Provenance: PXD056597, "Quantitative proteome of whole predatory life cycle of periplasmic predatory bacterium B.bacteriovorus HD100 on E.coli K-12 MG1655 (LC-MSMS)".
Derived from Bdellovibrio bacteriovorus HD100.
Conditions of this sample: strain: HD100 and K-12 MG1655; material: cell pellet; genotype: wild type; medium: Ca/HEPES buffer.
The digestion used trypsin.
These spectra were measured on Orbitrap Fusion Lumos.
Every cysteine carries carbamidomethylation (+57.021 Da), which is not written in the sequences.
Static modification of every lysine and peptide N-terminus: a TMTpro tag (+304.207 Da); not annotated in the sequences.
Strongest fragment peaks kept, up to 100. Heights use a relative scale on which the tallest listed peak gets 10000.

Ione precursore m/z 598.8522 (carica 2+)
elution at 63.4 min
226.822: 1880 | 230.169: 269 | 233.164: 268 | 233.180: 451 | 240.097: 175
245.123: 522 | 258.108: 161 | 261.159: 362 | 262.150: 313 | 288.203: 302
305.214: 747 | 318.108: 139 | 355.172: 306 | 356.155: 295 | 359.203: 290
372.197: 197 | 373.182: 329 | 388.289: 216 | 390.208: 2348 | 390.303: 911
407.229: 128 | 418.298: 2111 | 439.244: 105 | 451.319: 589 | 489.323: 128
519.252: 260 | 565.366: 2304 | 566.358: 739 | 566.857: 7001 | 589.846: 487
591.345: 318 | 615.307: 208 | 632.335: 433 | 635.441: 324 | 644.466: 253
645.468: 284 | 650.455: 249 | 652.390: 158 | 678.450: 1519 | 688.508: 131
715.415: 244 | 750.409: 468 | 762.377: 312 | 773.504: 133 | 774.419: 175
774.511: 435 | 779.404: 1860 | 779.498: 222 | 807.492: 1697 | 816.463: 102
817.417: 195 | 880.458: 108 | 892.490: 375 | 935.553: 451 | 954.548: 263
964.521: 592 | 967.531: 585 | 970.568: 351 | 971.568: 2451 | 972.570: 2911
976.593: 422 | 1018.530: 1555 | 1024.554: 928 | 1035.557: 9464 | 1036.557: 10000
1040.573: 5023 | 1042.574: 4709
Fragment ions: y2 +SR at 262.150 | y3 +Q at 390.208 | y4 +E at 519.252 | y5 +L at 632.335 | y6 +F at 779.404 | b1 +I at 418.298 | b2 +F at 565.366 | b3 +L at 678.450 | b4 +E at 807.492 | b5 +Q at 935.553 | y2-NH3 at 245.123 | y3-H2O at 372.197 | y3-NH3 at 373.182 | y5-NH3 at 615.307 | y6-NH3 at 762.377 | a1 at 390.303 | a3 at 650.455 | a4 at 779.498 | parent-H2O(2+) at 589.846 | intact tag at 305.214
ID: IFLEQSR
Probability: 99%
Lower-ranked matches: none in contention
Formula: C48[13C]7H90N12[15N]2O15
Theoretical neutral mass: 1195.6886 Da
Error: +1.1 ppm
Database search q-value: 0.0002
Source protein: histidine kinase (Bd3779, Q6MGY7)
Location: 20-26
Taxon: Bdellovibrio bacteriovorus
Order taken from the database: S6-R7